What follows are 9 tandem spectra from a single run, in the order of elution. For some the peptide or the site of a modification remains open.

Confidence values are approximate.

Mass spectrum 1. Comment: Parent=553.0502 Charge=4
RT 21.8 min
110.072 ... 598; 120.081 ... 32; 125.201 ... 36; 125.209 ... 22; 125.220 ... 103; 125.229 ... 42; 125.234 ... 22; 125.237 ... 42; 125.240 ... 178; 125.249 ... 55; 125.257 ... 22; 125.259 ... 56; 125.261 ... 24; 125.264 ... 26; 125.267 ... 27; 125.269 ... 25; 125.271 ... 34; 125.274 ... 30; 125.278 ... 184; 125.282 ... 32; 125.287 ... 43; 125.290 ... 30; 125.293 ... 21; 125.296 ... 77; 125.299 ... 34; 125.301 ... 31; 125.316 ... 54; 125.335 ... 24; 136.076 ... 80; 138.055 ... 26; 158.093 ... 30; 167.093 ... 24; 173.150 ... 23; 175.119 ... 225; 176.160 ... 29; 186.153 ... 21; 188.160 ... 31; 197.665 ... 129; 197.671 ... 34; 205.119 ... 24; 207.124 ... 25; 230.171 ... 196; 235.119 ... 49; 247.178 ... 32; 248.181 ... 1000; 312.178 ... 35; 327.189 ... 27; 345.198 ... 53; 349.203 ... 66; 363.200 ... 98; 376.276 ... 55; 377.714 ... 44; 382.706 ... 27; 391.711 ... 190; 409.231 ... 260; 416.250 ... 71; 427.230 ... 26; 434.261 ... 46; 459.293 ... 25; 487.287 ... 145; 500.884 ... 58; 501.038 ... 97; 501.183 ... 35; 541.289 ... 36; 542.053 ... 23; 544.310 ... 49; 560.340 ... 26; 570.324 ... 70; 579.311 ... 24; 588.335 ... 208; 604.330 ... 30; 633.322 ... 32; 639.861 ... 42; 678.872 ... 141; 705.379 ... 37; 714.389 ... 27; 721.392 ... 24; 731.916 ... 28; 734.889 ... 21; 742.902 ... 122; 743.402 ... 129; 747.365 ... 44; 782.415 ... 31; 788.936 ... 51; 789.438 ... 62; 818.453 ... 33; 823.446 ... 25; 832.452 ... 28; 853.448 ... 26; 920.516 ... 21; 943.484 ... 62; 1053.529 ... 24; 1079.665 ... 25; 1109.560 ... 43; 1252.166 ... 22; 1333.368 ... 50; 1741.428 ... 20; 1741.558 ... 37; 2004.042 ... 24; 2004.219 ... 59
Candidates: unknown

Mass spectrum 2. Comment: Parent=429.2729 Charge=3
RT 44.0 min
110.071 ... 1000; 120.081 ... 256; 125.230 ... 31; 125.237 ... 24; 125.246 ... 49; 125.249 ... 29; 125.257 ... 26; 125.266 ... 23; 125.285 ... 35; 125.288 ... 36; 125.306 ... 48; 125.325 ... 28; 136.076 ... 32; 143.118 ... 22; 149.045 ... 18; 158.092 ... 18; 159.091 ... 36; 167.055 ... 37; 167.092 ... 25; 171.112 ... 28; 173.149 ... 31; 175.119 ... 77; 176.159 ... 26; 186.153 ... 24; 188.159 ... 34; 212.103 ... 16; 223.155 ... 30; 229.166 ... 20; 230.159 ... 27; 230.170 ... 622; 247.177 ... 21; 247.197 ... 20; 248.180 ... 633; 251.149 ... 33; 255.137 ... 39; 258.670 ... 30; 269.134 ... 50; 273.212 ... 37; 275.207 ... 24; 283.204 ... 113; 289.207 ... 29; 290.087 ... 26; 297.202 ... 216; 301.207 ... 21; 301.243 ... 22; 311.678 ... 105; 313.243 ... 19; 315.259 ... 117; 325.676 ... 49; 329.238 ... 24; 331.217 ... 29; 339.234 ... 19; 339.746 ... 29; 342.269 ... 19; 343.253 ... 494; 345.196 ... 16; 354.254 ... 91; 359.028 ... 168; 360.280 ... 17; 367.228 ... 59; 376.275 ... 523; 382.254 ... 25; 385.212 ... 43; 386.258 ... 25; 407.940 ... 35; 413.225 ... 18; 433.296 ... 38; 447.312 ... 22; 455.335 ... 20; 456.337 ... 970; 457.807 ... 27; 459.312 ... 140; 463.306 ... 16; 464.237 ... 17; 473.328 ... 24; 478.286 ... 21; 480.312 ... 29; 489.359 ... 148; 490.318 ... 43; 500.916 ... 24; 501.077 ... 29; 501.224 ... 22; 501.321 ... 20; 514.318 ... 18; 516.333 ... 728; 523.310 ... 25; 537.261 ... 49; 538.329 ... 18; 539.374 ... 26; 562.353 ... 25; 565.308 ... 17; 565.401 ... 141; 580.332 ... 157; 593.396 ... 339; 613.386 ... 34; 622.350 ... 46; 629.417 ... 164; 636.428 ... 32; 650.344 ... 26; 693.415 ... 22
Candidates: {"(+229.16)-LLHLGM(+15.99)K(+229.16)": 0.80, "something unlisted": 0.20}
Labelled peaks: 110.071 [imm(H)]; 143.118 [int. LG-CO]; 171.112 [int. LG]; 223.155 [int. LH-CO]; 230.170 [cleaved tag]; 251.149 [int. LH]; 297.202 [b3^2]; 315.259 [a1]; 343.253 [b1]; 376.275 [y1]; 382.254 [b5^2]; 407.940 [prec-CH4SO^3]; 456.337 [b2]; 459.312 [y2-CH4SO]; 516.333 [y3-CH4SO]; 523.310 [y2]; 565.401 [a3]; 580.332 [y3]; 593.396 [b3]; 629.417 [y4-CH4SO]; 693.415 [y4]

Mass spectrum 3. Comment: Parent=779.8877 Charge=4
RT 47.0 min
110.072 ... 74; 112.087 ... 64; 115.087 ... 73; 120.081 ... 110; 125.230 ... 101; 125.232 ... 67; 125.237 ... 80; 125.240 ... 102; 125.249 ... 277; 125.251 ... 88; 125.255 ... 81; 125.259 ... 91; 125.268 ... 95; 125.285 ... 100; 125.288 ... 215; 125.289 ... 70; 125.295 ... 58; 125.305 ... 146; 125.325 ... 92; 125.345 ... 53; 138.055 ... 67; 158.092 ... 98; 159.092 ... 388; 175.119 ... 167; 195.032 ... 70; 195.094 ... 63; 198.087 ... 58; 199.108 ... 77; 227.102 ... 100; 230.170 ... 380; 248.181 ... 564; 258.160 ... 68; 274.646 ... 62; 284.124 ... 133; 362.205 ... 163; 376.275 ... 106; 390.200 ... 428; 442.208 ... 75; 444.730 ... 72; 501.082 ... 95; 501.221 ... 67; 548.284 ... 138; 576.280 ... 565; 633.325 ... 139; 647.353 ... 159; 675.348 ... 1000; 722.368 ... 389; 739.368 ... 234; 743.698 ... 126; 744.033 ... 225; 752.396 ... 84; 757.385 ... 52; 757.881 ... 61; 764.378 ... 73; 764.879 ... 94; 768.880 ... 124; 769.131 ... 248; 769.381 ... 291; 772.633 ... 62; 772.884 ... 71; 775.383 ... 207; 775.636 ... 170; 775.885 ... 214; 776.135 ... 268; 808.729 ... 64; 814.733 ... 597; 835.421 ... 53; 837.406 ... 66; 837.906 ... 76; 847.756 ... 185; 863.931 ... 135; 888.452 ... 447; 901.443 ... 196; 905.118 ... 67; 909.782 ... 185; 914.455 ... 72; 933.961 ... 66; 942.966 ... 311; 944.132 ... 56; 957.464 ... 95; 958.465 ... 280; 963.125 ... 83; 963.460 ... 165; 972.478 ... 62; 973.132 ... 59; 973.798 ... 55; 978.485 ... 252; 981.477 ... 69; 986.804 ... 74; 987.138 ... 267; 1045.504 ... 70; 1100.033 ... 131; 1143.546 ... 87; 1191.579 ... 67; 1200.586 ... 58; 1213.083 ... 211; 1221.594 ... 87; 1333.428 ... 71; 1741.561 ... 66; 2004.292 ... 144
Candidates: {"(+229.16)-C(+57.02)WVPEGWAGTGSRPGTGSRPGTGTVSGGR": 0.90}
Labelled peaks: 112.087 [imm(R-NH3)]; 158.092 [y1-NH3]; 159.092 [imm(W)]; 175.119 [y1]; 199.108 [int. PE-CO]; 227.102 [int. PE]; 230.170 [cleaved tag]; 284.124 [int. PEG]; 362.205 [a1]; 390.200 [b1]; 444.730 [y10^2]; 548.284 [a2]; 576.280 [b2]; 633.325 [y7]; 647.353 [a3]; 675.348 [b3]; 722.368 [y16^2]; 739.368 [y24^3]; 743.698 [b19^3]; 744.033 [b19^3+i]; 775.383 [prec-H2O^4]; 775.636 [prec-NH3^4]; 775.885 [prec-NH3^4+i]; 776.135 [prec-NH3^4+2i]; 814.733 [y26^3]; 835.421 [y18-NH3^2]; 837.406 [b13^2]; 837.906 [b13^2+i]; 863.931 [y19-NH3^2]; 888.452 [y10]; 901.443 [b5]; 909.782 [y28^3]; 942.966 [y21-NH3^2]; 958.465 [b6]; 978.485 [y22-NH3^2]; 981.477 [b28^3]; 1100.033 [y24-NH3^2]; 1213.083 [y26-NH3^2]; 1221.594 [y26^2]

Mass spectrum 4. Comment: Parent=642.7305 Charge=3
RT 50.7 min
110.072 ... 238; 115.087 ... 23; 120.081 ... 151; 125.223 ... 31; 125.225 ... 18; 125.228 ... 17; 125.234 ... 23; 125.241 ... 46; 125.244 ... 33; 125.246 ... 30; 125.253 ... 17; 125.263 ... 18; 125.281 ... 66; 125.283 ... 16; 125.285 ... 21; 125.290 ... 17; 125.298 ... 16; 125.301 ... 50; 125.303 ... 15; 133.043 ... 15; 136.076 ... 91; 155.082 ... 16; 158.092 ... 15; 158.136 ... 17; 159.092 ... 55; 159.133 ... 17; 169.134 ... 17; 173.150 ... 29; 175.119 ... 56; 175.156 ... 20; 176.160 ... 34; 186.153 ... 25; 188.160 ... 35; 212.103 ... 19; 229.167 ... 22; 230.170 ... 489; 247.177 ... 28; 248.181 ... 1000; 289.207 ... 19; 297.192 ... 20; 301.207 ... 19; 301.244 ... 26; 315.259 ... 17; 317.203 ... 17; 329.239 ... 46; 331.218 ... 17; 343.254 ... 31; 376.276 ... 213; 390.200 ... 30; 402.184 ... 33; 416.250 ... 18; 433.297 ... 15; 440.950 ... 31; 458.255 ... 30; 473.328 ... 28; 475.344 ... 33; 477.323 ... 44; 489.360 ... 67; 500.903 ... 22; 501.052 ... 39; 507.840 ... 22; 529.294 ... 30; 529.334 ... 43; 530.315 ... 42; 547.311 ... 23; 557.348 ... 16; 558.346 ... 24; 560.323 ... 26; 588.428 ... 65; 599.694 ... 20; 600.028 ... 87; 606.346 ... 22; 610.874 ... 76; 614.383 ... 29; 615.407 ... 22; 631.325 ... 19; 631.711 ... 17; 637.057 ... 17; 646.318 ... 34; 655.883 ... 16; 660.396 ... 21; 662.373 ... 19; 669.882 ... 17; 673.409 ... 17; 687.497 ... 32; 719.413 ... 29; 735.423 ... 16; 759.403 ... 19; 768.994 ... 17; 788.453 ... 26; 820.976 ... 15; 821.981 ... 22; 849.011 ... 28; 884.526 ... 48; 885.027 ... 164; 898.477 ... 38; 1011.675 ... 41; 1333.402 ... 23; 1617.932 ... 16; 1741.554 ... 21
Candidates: {"(+229.16)-C(+57.02)QGALRPGGIVVIK(+229.16)": 0.90}
Labelled peaks: 133.043 [imm(C(cam))]; 230.170 [cleaved tag]; 376.276 [y1]; 390.200 [b1]; 458.255 [b6^2]; 489.360 [y2]; 588.428 [y3]; 637.057 [prec-NH3^3]; 646.318 [b4]; 669.882 [b11^2]; 687.497 [y4]; 719.413 [b12^2]; 759.403 [b5]; 768.994 [y13^2]; 898.477 [b6-NH3]; 1011.675 [y8]

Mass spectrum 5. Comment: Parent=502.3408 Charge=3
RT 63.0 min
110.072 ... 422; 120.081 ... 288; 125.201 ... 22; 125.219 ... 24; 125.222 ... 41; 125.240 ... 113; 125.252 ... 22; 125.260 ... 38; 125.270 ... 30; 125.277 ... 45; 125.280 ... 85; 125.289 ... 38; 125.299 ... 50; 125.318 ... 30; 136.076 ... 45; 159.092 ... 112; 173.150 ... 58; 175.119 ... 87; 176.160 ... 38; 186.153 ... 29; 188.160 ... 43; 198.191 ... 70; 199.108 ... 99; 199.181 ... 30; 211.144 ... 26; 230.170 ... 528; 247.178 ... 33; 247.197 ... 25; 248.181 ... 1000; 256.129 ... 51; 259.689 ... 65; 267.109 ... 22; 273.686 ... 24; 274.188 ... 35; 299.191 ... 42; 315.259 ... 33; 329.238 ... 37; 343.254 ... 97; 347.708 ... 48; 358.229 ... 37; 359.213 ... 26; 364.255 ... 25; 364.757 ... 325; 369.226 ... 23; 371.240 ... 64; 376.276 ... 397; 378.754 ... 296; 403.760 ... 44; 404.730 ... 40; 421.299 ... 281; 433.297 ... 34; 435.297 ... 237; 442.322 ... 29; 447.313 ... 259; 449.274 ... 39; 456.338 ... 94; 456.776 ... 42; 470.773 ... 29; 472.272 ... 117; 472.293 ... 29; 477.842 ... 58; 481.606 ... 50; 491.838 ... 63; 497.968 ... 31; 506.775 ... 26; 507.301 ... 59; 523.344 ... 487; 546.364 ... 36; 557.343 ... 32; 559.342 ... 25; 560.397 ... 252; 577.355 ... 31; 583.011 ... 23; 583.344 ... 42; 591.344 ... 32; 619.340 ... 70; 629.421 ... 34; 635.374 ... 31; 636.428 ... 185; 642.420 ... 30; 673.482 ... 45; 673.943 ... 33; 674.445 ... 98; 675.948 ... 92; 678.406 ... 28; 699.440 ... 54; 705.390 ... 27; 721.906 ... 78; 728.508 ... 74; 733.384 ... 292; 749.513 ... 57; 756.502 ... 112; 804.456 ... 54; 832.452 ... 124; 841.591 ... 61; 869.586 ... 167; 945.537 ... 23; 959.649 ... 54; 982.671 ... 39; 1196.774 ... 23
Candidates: not identified

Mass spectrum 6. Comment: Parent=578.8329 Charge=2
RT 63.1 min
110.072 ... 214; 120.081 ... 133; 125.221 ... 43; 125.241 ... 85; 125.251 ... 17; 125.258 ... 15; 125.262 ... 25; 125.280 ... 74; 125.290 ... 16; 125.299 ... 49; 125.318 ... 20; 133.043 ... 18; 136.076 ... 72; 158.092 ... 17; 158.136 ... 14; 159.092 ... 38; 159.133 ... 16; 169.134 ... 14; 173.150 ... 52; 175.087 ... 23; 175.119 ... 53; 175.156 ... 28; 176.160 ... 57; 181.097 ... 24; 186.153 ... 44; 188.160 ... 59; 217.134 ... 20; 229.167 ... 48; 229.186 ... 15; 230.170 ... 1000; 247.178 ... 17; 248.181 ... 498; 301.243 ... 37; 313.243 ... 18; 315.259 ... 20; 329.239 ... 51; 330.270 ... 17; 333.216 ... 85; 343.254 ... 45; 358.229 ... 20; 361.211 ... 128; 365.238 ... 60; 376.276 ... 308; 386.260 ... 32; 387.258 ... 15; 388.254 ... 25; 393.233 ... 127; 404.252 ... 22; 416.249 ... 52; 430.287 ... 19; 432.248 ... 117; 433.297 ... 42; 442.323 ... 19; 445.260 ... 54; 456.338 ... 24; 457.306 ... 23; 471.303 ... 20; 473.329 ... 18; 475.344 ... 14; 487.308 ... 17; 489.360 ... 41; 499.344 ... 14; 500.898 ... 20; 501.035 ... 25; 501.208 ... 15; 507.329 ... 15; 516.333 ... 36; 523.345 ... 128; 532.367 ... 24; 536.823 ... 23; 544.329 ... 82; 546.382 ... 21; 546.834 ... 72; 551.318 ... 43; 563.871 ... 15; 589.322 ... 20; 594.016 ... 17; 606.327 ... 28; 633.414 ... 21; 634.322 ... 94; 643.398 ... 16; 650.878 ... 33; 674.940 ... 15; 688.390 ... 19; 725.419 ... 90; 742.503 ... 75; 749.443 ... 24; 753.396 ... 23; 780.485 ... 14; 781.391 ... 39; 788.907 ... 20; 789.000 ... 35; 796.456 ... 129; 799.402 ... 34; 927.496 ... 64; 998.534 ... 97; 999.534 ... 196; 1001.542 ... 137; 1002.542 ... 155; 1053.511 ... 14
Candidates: unidentified

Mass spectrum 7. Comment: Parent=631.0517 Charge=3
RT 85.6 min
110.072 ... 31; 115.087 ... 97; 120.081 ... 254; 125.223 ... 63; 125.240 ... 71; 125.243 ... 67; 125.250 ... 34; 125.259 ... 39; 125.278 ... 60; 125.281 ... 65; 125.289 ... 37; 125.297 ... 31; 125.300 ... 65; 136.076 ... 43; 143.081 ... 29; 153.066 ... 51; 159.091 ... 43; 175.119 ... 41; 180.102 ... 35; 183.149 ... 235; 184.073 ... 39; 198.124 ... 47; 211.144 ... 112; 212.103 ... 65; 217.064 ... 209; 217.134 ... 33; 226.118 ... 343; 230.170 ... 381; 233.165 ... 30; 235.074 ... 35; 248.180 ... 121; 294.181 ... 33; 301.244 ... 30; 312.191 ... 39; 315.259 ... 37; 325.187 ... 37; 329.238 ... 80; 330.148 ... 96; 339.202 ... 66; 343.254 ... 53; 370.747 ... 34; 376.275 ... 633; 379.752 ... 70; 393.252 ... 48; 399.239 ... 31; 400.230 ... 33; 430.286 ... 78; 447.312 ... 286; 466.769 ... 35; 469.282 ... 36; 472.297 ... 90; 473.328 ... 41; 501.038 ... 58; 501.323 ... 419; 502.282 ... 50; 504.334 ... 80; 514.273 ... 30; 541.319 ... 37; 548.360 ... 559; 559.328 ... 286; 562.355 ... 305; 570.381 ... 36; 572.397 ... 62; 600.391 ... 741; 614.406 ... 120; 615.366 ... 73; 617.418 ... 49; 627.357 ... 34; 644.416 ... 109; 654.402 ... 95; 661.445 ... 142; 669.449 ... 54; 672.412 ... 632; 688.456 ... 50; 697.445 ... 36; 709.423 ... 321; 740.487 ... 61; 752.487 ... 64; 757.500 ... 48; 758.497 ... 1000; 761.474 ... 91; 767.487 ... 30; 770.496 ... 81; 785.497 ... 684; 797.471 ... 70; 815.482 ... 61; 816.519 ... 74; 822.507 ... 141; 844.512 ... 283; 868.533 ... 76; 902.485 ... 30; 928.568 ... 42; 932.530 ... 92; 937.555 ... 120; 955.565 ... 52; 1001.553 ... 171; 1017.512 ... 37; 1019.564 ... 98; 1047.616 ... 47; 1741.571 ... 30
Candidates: {"(+229.16)-VTAVPFPQIFWK(+229.16)": 0.90}
Labelled peaks: 120.081 [imm(F)]; 159.091 [imm(W)]; 230.170 [cleaved tag]; 301.244 [a1]; 329.238 [b1]; 339.202 [int. PQI]; 376.275 [y1]; 430.286 [b2]; 473.328 [a3]; 501.323 [b3]; 562.355 [y2]; 572.397 [a4]; 600.391 [b4]; 669.449 [a5]; 697.445 [b5]; 709.423 [y3]; 816.519 [a6]; 822.507 [y4]; 844.512 [b6]; 1047.616 [y6]
Probable second peptide in the scan: (+229.16)-IESILM(+15.99)SLPLTAK(+229.16), charge 3, m/z 630.72; its peaks: 447.312 [y2]; 472.297 [b2]; 548.360 [y3]; 559.328 [b3]; 661.445 [y4]; 672.412 [b4]; 758.497 [y5]; 785.497 [b5]; 932.530 [b6]; 1019.564 [b7]

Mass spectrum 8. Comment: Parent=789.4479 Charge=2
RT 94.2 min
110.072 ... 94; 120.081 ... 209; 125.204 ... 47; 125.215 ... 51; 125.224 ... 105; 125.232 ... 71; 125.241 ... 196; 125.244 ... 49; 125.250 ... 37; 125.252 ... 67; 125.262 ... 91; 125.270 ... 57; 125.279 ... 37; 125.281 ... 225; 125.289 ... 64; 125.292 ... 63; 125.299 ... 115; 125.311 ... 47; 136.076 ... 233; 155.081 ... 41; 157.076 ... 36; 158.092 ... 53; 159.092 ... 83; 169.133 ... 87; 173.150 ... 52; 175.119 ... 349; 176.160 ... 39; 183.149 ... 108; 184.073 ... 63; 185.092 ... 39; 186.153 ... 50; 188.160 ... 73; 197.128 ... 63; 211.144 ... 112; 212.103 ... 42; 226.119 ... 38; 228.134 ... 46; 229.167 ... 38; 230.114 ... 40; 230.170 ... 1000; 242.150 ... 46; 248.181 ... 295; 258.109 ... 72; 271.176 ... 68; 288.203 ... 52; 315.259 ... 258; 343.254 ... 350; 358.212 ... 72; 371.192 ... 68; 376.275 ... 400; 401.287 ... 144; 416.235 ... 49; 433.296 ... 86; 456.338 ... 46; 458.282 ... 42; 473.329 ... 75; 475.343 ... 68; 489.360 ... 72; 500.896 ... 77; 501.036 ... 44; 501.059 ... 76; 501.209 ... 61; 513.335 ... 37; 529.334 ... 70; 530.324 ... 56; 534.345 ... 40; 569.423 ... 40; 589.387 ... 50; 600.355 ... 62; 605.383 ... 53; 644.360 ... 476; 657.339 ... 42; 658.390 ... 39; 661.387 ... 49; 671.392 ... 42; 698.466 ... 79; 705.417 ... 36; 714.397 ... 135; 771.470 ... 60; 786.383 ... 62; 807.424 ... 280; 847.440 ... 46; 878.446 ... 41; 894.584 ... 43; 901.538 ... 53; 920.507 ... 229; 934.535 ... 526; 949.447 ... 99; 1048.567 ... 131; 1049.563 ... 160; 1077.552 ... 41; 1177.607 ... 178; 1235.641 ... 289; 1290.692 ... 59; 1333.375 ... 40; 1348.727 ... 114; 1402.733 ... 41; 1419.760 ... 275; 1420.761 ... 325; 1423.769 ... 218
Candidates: {"(+229.16)-LWDFTDGILIR": 0.75, "something unlisted": 0.25}
Labelled peaks: 120.081 [imm(F)]; 158.092 [y1-NH3]; 159.092 [imm(W)]; 175.119 [y1]; 230.170 [cleaved tag]; 271.176 [y2-NH3]; 288.203 [y2]; 315.259 [a1]; 343.254 [b1]; 401.287 [y3]; 529.334 [b2]; 644.360 [b3]; 934.535 [y8]; 1049.563 [y9]; 1177.607 [b8]; 1235.641 [y10]; 1290.692 [b9]

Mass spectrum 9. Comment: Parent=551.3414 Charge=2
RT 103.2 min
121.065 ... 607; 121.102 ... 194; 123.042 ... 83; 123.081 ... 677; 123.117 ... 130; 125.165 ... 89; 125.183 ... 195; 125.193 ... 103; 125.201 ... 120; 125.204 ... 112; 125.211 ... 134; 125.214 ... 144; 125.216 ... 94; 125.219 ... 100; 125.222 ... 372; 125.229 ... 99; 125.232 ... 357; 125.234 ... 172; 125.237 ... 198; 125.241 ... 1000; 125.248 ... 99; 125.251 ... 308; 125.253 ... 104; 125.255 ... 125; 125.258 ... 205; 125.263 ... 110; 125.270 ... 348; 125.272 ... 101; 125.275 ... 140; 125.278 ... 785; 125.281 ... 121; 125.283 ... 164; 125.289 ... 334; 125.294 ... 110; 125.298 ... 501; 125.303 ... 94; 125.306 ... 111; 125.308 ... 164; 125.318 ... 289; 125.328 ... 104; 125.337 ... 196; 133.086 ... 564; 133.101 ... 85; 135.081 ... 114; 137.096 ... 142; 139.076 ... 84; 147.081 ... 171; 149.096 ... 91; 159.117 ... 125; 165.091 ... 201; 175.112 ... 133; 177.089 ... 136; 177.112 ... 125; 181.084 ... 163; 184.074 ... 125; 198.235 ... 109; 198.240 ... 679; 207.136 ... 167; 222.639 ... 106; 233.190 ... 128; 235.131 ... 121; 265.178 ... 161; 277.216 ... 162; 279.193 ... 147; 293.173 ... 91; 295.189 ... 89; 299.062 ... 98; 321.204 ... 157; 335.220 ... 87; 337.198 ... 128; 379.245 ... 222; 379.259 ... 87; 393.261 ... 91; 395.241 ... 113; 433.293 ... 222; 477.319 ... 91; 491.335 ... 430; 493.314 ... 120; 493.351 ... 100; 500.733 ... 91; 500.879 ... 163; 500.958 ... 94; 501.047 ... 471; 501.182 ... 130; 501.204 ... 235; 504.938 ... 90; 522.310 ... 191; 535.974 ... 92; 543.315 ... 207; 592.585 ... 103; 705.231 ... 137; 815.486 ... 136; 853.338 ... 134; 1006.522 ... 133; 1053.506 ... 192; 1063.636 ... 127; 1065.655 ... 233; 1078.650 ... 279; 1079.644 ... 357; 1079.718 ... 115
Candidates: no reliable match

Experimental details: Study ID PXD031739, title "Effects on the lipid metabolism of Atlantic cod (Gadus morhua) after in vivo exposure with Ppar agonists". The sample derives from Gadus morhua. Juvenile male Atlantic cod were injected with the Ppar agonists WY-14,643 or GW501516 at low and high dose, or with solvent control. Liver proteomics with TMT 10-plex labelling was used to study effects on lipid metabolism. The sample: material: liver. Digested with trypsin. Instrument and fragmentation method: Q Exactive, HCD.